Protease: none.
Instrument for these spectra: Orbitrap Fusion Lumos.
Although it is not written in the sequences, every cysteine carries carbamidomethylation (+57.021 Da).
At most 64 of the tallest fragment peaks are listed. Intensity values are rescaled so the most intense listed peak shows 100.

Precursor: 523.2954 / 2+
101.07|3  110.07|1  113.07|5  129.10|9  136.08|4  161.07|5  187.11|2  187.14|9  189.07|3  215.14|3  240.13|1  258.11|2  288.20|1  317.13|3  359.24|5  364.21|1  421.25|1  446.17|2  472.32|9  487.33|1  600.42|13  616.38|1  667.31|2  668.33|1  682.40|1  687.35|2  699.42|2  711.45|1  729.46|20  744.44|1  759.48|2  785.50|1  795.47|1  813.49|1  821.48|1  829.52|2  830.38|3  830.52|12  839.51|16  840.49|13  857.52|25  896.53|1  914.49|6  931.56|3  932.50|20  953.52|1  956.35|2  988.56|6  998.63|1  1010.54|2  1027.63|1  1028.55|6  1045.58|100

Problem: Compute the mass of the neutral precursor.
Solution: The expression (m/z − 1.00728) × 2 evaluates to 1044.576 Da.

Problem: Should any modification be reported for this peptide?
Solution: No, there is none to report.

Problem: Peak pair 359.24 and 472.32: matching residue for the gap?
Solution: Taking the difference yields 113.08, in agreement with leucine or isoleucine (L/I), residue mass 113.08.

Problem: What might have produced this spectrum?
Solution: GMQEKLARL (confidence 99%)

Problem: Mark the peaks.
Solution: 101.07 = imm(Q), 161.07 = a_2, 189.07 = b_2, 288.20 = y_2, 317.13 = b_3, 359.24 = y_3, 446.17 = b_4, 472.32 = y_4, 600.42 = y_5, 687.35 = b_6, 711.45 = y_6-H2O, 729.46 = y_6, 839.51 = y_7-H2O, 840.49 = y_7-NH3, 857.52 = y_7, 914.49 = b_8, 988.56 = y_8, 1045.58 = p

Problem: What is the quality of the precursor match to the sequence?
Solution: The calculated m/z comes out at 523.2948, for an error of +1.2 ppm.

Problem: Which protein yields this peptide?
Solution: Coiled-coil domain-containing protein 28A (CCDC28A, Q8IWP9, Homo sapiens), residues 211 to 219.

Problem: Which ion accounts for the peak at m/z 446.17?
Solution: m/z 446.17: b_4, the first 4 residues (GMQE), charge 1+.